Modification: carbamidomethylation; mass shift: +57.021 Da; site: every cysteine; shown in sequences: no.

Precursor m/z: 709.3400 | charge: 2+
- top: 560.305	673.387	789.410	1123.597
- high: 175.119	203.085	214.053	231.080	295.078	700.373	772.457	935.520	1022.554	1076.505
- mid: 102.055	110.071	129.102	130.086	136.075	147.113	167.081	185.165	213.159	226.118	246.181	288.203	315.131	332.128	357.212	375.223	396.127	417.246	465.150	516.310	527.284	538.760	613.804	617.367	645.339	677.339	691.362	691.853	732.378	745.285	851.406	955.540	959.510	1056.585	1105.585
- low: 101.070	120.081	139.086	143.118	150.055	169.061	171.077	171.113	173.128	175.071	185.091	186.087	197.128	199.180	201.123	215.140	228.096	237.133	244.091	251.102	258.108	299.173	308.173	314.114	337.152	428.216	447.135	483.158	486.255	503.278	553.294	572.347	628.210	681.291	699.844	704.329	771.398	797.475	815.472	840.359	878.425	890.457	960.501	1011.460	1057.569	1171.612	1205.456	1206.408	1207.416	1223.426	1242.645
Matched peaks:
147.113 → y1 +K
246.181 → y2 +V
375.223 → y3 +E
503.278 → y4 +Q
560.305 → y5 +G
673.387 → y6 +I
772.457 → y7 +V
935.520 → y8 +Y
1022.554 → y9 +S
1123.597 → y10 +T
295.078 → b2 +M(+15.99)M(+15.99)
396.127 → b3 +T
483.158 → b4 +S
745.285 → b6 +YV
129.102 → y1-H2O
130.086 → y1-NH3
357.212 → y3-H2O
486.255 → y4-NH3
1105.585 → y10-H2O
553.294 → y10-H2O^2
231.080 → b2-CH4SO
332.128 → b3-CH4SO
465.150 → b4-H2O
628.210 → b5-H2O
681.291 → b6-CH4SO
840.359 → b7-H2O
677.339 → precursor-CH4SO^2
299.173 → internal IGQ
315.131 → internal GQE
428.216 → internal IGQE
101.070 → immonium Q
102.055 → immonium E
136.075 → immonium Y
Possible sequences:
1. M(+15.99)M(+15.99)TSYVIGQEVK (confidence 99%)
Modified residues: oxidation on M1 and oxidation on M2 | Chemical formula: C60H100N14O21S2 | Share of listed intensity explained: 48% | Bonds covered: 10 of 11 | Protein match: serine-type D-Ala-D-Ala carboxypeptidase (VC_0947, Q9KTF5) | Protein positions: 70-81 | Organism: Vibrio cholerae

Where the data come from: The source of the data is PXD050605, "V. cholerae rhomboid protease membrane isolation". Sample origin: Vibrio cholerae O1 biovar El Tor str. N16961. Experimental condition: strain: N16961; material: membrane fraction; fraction: gel band 10. Digested with trypsin. Note that the instrument was Orbitrap Fusion Lumos.